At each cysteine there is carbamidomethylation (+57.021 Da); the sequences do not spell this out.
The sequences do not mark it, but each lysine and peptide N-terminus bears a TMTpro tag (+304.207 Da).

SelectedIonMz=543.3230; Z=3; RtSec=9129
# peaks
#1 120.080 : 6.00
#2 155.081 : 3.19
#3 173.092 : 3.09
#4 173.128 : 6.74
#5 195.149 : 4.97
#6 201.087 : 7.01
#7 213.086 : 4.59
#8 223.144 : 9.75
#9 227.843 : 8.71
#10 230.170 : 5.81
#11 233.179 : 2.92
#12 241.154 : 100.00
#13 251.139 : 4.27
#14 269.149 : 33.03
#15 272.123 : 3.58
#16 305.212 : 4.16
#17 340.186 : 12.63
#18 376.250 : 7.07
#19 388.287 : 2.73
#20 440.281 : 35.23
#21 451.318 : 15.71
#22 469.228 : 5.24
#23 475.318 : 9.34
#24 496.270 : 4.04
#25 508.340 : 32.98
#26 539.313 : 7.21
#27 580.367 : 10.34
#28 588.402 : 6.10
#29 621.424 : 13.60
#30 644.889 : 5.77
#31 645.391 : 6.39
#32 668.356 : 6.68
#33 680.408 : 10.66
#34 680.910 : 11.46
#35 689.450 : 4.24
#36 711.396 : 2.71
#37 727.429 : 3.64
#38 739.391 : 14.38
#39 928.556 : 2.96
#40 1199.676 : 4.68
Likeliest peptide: AVITPDFEK
ID confidence: high
Chemical formula: C63[13C]14H124N12[15N]4O21
Calculated monoisotopic mass: 1626.9478 Da
Mass error: -0.4 ppm
From protein: Deoxynucleotidyltransferase terminal-interacting protein 2 (DNTTIP2, Q5QJE6)
Species: Homo sapiens
Residues whose order the peaks leave open: P5-D6
Fragment assignments:
ion	m/z
imm. F	120.080
cleaved tag	305.212
b1	376.250
y1	451.318
b2	475.318
y2	580.367
b3	588.402
b4	689.450
y3	727.429

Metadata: Taxon: Homo sapiens. Sample conditions: method: TMTpro 18-plex, Orbitrap HCD MS2. Proteins were digested with trypsin. The peptide ions were fragmented by HCD.